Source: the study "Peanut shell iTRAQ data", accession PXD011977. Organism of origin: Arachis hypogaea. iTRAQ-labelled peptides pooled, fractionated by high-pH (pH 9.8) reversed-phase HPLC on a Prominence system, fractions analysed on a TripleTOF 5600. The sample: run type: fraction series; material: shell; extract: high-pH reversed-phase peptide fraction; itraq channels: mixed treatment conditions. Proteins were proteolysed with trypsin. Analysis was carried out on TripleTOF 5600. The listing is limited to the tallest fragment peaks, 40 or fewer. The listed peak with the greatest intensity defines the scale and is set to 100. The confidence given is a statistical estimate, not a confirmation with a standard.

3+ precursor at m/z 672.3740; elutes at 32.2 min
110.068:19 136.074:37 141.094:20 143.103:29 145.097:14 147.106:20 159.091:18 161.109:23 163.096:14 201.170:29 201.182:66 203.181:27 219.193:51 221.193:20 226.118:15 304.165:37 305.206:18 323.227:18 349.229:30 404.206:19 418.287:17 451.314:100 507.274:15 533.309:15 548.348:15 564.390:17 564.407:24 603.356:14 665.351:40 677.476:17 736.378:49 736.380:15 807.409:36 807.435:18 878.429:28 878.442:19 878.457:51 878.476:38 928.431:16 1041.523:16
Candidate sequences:
1. [+304.2054]-SSADAAAVETMILK[+304.2054], probability 99%
PTMs: an iTRAQ 8-plex tag on the N-terminus and an iTRAQ 8-plex tag on K14
Calculated mass: 2014.1230 Da
Matched intensity: 29%
Bond coverage: 7 of 13
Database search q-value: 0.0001
Observed mass: 2014.100 Da
Order not fixed by the main ion series: S1-D4, V8-M11
Ion assignments:
110.068 19 none
136.074 37 none
141.094 20 none
143.103 29 none
145.097 14 none
147.106 20 none
159.091 18 none
161.109 23 none
163.096 14 none
201.170 29 none
201.182 66 none
203.181 27 none
219.193 51 none
221.193 20 none
226.118 15 none
304.165 37 none
305.206 18 none
323.227 18 none
349.229 30 none
404.206 19 none
418.287 17 none
451.314 100 y1
507.274 15 none
533.309 15 none
548.348 15 none
564.390 17 none
564.407 24 y2
603.356 14 none
665.351 40 b4
677.476 17 y3
736.378 49 b5
736.380 15 none
807.409 36 b6
807.435 18 none
878.429 28 none
878.442 19 none
878.457 51 b7
878.476 38 none
928.431 16 none
1041.523 16 none